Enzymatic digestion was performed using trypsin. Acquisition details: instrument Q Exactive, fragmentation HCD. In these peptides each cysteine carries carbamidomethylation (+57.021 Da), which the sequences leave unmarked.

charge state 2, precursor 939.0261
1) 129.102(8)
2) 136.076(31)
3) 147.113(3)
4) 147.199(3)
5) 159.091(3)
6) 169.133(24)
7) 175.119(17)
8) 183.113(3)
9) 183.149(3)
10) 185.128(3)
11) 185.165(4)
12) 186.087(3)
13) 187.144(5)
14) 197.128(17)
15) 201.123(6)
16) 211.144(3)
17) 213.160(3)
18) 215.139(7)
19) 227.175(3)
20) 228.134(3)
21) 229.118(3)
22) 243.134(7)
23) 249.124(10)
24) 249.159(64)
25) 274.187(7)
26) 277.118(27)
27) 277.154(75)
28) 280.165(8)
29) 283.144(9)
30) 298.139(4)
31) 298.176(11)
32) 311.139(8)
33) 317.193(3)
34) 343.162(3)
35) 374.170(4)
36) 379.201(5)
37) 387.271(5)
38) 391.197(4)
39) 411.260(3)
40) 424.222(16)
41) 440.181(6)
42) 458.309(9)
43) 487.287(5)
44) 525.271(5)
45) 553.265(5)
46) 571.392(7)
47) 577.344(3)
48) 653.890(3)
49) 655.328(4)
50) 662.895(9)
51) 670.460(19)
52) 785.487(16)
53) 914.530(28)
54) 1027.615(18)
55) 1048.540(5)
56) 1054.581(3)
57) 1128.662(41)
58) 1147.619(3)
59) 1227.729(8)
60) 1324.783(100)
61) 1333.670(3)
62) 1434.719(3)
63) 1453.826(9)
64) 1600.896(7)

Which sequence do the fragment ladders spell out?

With a charge of 2+, the precursor at m/z 939.0261 amounts to 1876.038 Da as a neutral molecule.

Take water plus a proton (19.018) as the start and read the y series from the C-terminus:
y1 175.119: +156.101 = R
y2 274.187: +99.068 = V
y3 387.271: +113.084 = L/I
y4 458.309: +71.038 = A
y5 571.392: +113.083 = L/I
y6 670.460: +99.068 = V
y7 785.487: +115.027 = D
y8 914.530: +129.043 = E
y9 1027.615: +113.085 = L/I
y10 1128.662: +101.047 = T
y11 1227.729: +99.067 = V
y12 1324.783: +97.054 = P
y13 1453.826: +129.043 = E
y14 1600.896: +147.070 = F
Whole peptide (MH+) minus the last y ion: 276.15 = tentatively L/I + Y, order unknown

b ladder from the N-terminus, baseline proton = 1.007:
b2 277.154: +276.147 = tentatively L/I + Y, order unknown
b3 424.222: +147.068 = F
b4 553.265: +129.043 = E

That gives [gap 276.147]FEPVTLEDVLALVR; these steps do not settle the rest. Each L may be isoleucine.

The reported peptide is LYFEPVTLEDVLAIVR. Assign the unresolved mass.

276.147: LY, 276.147 by calculation
The whole peptide comes to 1876.035 Da, against 1876.038 measured.

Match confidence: 0.99
Fragment ions: 136.076 is Imm-Y; 169.133 is int(PV-CO); 175.119 is y1; 183.113 is int(VT-H2O); 185.128 is int(LA); 185.165 is int(VL-CO); 187.144 is int(TL-CO); 197.128 is int(PV); 201.123 is int(VT); 213.160 is int(VL); 215.139 is int(TL); 243.134 is int(LE); 249.124 is int(FE-CO); 249.159 is a2; 274.187 is y2; 277.118 is int(FE); 277.154 is b2; 280.165 is int(PVT-H2O); 283.144 is int(YF-CO); 298.176 is int(PVT); 311.139 is int(YF); 374.170 is int(FEP); 387.271 is y3; 411.260 is int(PVTL); 424.222 is b3; 440.181 is int(YFE); 458.309 is y4; 525.271 is a4; 553.265 is b4; 571.392 is y5; 653.890 is y12-H2O²⁺; 655.328 is int(PVTLED); 662.895 is y12²⁺; 670.460 is y6; 785.487 is y7; 914.530 is y8; 1027.615 is y9; 1128.662 is y10; 1227.729 is y11; 1324.783 is y12; 1453.826 is y13; 1600.896 is y14